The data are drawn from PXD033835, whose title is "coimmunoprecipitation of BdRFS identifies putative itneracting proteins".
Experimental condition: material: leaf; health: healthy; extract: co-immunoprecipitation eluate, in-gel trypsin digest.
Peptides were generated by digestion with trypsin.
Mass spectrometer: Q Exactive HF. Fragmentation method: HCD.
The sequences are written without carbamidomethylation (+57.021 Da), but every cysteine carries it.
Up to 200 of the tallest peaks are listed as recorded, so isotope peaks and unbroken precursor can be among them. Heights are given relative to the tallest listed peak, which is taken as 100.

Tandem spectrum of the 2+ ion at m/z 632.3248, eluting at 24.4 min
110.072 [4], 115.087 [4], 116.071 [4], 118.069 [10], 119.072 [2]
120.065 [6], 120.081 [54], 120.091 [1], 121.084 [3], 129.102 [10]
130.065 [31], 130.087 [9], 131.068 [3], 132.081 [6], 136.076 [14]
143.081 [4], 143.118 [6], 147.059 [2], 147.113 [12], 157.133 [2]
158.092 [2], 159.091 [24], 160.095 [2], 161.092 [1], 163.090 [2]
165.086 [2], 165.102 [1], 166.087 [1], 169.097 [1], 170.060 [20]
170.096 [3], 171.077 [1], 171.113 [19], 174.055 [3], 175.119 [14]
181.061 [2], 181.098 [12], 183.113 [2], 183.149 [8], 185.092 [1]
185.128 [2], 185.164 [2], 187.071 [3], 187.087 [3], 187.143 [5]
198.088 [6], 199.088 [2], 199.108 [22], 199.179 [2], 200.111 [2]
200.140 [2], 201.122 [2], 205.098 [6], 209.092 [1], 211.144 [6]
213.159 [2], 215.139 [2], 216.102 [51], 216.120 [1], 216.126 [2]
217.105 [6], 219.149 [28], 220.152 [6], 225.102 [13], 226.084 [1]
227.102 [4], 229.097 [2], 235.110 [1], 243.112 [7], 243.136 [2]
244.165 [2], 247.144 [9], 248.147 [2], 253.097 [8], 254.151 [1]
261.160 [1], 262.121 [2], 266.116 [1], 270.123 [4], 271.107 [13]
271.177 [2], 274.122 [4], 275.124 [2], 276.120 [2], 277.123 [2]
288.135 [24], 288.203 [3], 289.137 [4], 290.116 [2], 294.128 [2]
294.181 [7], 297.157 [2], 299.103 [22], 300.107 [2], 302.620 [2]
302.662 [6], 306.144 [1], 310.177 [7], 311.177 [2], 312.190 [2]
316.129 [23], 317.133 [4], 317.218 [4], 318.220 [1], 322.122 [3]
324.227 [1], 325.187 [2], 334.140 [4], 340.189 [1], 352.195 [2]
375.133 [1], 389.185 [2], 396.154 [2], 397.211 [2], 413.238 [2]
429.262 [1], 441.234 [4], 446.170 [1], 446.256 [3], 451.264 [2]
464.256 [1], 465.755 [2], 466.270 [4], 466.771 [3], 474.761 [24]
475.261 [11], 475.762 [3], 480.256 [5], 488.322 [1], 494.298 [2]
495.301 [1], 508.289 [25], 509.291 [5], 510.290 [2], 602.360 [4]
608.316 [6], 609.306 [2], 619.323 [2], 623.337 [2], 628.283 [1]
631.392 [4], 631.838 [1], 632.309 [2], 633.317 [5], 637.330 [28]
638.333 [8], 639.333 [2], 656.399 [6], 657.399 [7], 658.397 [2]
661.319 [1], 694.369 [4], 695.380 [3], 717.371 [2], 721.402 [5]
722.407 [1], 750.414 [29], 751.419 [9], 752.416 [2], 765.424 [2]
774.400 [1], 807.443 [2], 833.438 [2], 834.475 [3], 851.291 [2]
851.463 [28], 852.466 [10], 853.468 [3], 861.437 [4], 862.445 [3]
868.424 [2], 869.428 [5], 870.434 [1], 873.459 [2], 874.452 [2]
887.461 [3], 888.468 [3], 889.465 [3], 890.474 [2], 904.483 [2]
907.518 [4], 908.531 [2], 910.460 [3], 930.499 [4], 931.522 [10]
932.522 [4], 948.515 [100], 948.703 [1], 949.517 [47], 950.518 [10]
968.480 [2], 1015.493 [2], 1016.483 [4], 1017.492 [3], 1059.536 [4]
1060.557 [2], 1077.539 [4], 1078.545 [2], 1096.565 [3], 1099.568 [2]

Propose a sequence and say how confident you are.
WEPTIEGYLR, 99%

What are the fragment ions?
948.515 -> y8, 949.517 -> y8 13C, 750.414 -> y6, 637.330 -> y5, 851.463 -> y7, 508.289 -> y4, 288.135 -> a2, 159.091 -> immonium W, 474.761 -> y8++, 316.129 -> b2, 136.076 -> immonium Y, 175.119 -> y1, 475.261 -> y8++ 13C, 950.518 -> y8 13C2, 852.466 -> y7 13C, 751.419 -> y6 13C, 638.333 -> y5 13C, 294.181 -> internal-PTI-H2O, 509.291 -> y4 13C, 441.234 -> internal-EPTI, 930.499 -> y8-H2O, 289.137 -> a2 13C, 317.133 -> b2 13C, 475.762 -> y8++ 13C2, 853.468 -> y7 13C2, 288.203 -> y2, 312.190 -> internal-PTI, 619.323 -> y5-H2O, 465.755 -> y8-H2O++, 752.416 -> y6 13C2, 160.095 -> immonium W 13C, 158.092 -> y1-NH3, 451.264 -> y3, 271.177 -> y2-NH3, 510.290 -> y4 13C2, 609.306 -> b5-H2O, 639.333 -> y5 13C2, 661.319 -> internal-PTIEGY